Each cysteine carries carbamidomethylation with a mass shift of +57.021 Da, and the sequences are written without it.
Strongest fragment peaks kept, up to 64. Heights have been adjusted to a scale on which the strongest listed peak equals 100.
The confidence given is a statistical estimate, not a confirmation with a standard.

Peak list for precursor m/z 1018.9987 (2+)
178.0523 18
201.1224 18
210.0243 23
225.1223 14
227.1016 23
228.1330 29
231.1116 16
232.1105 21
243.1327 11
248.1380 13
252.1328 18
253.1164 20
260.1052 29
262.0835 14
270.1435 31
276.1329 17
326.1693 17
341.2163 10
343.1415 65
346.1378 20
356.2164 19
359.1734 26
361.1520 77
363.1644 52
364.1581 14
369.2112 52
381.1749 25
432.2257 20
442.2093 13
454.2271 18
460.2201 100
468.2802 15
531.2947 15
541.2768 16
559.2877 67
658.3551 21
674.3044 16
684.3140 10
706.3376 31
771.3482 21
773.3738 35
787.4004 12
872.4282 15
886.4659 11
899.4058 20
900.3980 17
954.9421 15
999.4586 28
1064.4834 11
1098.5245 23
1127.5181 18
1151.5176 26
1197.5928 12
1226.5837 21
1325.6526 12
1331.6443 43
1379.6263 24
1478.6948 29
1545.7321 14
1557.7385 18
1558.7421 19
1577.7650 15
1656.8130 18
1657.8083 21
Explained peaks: 253.12 -> y2, 381.17 -> y3, 706.34 -> y6, 1064.48 -> y9, 1151.52 -> y10, 1379.63 -> y12, 1478.69 -> y13, 1577.77 -> y14, 201.12 -> b2, 361.15 -> b3, 460.22 -> b4, 559.29 -> b5, 658.36 -> b6, 886.47 -> b8, 1331.64 -> b12, 1557.74 -> b14, 1656.81 -> b15, 363.16 -> y3-H2O, 343.14 -> b3-H2O, 442.21 -> b4-H2O, 541.28 -> b5-H2O, 432.23 -> a4, 531.29 -> a5, 227.10 -> internal PE, 228.13 -> internal VQ, 232.11 -> internal CV-CO, 248.14 -> internal QF-CO, 260.11 -> internal CV, 262.08 -> internal TC, 276.13 -> internal QF, 326.17 -> internal PEV, 359.17 -> internal CVV, 454.23 -> internal PEVQ, 1558.74 -> b14 iso1, 1657.81 -> b15 iso1
Hits:
* VTCVVVDISKDDPEVQFS, probability 99%
Calculated monoisotopic mass: 2035.9772 Da; Mass error: +2.8 ppm; Matched intensity: 64%; Observed mass: 2035.983 Da; Cleavage: one end was not made by the enzyme; Residues whose order the peaks leave open: V1-T2, D7-I8, K10-D12, P13-E14, F17-S18

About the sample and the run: Species in the dataset: Homo sapiens and Mus musculus. Digestion was done with trypsin. Analysis was carried out on Q Exactive.